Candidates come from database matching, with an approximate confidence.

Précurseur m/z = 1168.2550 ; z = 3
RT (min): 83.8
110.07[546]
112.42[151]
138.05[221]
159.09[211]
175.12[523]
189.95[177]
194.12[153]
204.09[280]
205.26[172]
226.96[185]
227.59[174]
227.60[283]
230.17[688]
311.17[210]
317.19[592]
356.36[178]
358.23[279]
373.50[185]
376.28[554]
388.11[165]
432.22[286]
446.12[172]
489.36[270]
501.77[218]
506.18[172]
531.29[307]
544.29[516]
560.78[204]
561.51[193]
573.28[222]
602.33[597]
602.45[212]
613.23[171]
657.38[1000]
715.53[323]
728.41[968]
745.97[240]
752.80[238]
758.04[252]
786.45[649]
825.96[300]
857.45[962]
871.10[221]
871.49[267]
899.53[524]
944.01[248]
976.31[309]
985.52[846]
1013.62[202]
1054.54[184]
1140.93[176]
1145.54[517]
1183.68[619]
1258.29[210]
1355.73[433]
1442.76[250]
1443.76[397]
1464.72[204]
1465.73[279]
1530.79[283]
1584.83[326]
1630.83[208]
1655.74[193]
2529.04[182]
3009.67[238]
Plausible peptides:
- (tmt)-DQALAEQC(cam)LSALTQC(cam)AASGDGNILALAVDAAR (prob. 98%)
Modified residues: a TMT 6/10/11-plex tag on the N-terminus, carbamidomethylation on C8 and carbamidomethylation on C15; Calculated mass: 3501.7395 Da; Precursor mass error: +1.1 ppm; Intensity explained: 52%; Backbone bonds with an ion: 18 of 31; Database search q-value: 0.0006; Neutral mass: 3501.743 Da
Ions assigned: 175.12 y1; 230.17 cleaved tag; 317.19 y3; 432.22 y4; 531.29 y5; 544.29 b3; 602.33 y6; 657.38 b4; 728.41 b5; 786.45 y8; 857.45 b6; 899.53 y9; 985.52 b7; 1145.54 b8; 1183.68 y12; 1355.73 y14; 1442.76 y15; 1443.76 y15 isotope; 1584.83 y17; 1630.83 b13

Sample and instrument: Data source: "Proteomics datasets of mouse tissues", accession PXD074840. Species sampled: Mus musculus. Recorded for this sample: strain: C57BL/6N; sex: male and female mixed in TMT set. The peptides come from proteins digested with trypsin. Acquisition details: instrument Orbitrap Exploris 240, fragmentation HCD.